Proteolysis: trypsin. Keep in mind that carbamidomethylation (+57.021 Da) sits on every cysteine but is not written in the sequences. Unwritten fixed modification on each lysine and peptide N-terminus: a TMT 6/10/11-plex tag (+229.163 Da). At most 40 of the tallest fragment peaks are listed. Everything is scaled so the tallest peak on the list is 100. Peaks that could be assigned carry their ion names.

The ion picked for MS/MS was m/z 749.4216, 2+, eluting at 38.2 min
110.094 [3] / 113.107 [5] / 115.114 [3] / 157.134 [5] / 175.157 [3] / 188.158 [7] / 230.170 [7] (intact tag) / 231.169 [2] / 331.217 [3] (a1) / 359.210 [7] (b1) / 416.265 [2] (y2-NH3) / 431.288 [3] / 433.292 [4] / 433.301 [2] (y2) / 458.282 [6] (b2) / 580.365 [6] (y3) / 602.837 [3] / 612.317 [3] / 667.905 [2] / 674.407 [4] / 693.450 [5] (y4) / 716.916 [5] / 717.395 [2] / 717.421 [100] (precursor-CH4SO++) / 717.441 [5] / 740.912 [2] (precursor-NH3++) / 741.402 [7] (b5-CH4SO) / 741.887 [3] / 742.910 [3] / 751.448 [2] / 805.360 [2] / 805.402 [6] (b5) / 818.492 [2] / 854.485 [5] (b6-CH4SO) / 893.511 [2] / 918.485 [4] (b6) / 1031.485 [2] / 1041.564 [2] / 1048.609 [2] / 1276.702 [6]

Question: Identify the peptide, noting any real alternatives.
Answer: EVM(ox)AELFGK
How sure: very strong, 99%

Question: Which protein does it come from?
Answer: Pyruvate dehydrogenase E1 component subunit alpha (HaLaN_05256, A0A699YT82, Haematococcus lacustris), residues 118 to 126; number of other genes with the same peptide: 1.

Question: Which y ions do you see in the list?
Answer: y2, y3 and y4.

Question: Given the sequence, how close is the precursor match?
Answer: That is an error of -1.9 ppm, since the calculated m/z is 749.4230.